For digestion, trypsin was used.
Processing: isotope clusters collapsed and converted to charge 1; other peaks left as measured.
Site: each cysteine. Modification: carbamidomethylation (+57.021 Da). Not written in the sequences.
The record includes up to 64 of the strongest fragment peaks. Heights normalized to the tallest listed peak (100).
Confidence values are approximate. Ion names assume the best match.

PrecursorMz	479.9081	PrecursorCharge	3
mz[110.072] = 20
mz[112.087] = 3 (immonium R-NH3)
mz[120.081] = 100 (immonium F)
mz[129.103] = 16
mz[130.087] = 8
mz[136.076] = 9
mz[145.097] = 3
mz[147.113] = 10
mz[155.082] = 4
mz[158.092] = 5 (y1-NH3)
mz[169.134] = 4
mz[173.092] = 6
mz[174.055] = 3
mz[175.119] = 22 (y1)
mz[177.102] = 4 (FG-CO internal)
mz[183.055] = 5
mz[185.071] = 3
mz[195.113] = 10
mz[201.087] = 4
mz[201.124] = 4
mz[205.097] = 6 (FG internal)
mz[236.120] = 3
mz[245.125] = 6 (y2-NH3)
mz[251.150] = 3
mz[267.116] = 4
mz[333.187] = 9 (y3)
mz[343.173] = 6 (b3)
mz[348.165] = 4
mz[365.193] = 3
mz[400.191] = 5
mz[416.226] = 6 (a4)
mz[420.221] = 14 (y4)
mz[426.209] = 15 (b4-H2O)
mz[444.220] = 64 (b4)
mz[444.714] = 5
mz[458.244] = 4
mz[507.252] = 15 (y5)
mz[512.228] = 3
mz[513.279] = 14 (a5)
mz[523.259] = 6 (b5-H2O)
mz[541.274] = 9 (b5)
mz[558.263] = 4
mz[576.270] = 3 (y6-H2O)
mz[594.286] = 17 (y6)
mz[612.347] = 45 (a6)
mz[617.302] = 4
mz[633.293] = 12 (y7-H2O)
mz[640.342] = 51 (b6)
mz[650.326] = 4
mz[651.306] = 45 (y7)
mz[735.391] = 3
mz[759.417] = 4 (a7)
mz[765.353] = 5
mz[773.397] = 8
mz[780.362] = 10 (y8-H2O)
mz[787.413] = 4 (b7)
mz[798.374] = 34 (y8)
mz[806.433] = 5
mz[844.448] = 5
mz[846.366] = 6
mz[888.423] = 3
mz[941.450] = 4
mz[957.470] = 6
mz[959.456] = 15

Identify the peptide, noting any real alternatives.
RGETPVFGSSSASR (0.99)

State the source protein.
SFRICE_003810 (SFRICE_003810, A0A2H1WPM4, Spodoptera frugiperda), residues 119 to 132; the same sequence is also encoded elsewhere (other genes: 2).